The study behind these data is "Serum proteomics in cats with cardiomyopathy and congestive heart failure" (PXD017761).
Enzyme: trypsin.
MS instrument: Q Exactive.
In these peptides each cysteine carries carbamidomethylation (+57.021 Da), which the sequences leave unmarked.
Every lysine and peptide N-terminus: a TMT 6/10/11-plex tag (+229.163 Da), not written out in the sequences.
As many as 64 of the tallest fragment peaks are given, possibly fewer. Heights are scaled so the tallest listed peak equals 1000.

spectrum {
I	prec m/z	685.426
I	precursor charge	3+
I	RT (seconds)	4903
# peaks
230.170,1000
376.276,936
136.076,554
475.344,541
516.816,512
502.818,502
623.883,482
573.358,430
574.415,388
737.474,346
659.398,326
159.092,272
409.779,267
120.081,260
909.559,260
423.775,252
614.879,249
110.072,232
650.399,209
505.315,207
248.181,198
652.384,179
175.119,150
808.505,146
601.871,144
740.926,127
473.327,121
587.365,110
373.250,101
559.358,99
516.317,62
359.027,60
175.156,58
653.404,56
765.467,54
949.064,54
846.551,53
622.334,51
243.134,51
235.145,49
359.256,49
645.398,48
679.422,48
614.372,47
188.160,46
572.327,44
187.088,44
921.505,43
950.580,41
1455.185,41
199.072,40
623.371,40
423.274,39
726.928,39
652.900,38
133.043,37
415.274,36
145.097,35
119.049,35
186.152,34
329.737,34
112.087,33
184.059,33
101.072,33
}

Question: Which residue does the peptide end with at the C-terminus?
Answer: The residue is lysine (K).

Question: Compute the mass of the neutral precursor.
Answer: Multiplying (m/z − 1.00728) by 3 gives a neutral mass of 2053.256 Da.

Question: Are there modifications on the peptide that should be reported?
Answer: No modification to report.

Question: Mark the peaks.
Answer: 376.276 (y1) | 475.344 (y2) | 574.415 (y3) | 737.474 (y4) | 808.505 (y5) | 909.559 (y6) | 329.737 (b2++) | 373.250 (b3++) | 846.551 (b4) | 423.775 (b4++) | 516.816 (b5++) | 573.358 (b6++) | 623.883 (b7++) | 659.398 (b8++) | 740.926 (b9++) | 502.818 (y7-H2O++) | 614.879 (b7-H2O++) | 650.399 (b8-H2O++) | 679.422 (parent-H2O+++) | 136.076 (immonium Y) | 159.092 (immonium W) | 230.170 (intact tag)

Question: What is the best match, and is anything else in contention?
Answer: KASTWLTAYVVK
Confidence: very high
Lower-ranked matches: n/a